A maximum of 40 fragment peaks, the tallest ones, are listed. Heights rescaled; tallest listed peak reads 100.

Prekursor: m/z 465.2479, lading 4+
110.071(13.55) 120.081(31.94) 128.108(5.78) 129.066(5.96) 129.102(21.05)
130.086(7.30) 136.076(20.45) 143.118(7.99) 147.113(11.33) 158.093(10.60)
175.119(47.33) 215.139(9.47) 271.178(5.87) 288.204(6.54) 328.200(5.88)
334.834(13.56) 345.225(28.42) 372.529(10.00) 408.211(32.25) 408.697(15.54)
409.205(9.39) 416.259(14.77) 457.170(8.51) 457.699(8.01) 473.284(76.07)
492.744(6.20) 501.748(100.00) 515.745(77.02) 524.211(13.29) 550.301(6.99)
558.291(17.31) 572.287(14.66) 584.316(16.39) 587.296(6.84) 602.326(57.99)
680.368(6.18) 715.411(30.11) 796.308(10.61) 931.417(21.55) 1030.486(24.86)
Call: GGRHPSAH[+15.9949]DVILEGAGLR
Conf.: possible
Could also be: GGRHP[+15.9949]SAHDVILEGAGLR, unlikely
The site of the modification is ambiguous.
Precursor neutral mass: 1856.962 Da
Assignments for the leading candidate:
| m/z | ion |
|---|---|
| 110.071 | imm(H) |
| 129.066 | internal GA |
| 158.093 | y1-NH3+ |
| 175.119 | y1+ |
| 271.178 | y2-NH3+ |
| 288.204 | y2+ |
| 328.200 | y3-NH3+ |
| 345.225 | y3+ |
| 408.211 | b4+ |
| 408.697 | b8++ |
| 416.259 | y4+ |
| 457.699 | b9-NH3++ |
| 473.284 | y5+ |
| 515.745 | b10++ |
| 524.211 | internal PSAH[+15.9949]D |
| 572.287 | b11++ |
| 584.316 | y6-H2O+ |
| 602.326 | y6+ |
| 715.411 | y7+ |
| 931.417 | b9+ |
| 1030.486 | b10+ |

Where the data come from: The sample analysed here came from Homo sapiens. Recorded for this sample: material: integrin adhesion complexes from keratinocytes; time: 72 h culture; extract: DTBP-crosslinked integrin adhesion complex isolation, in-gel trypsin digestion. The proteins had been digested by trypsin. Instrument: Q Exactive HF.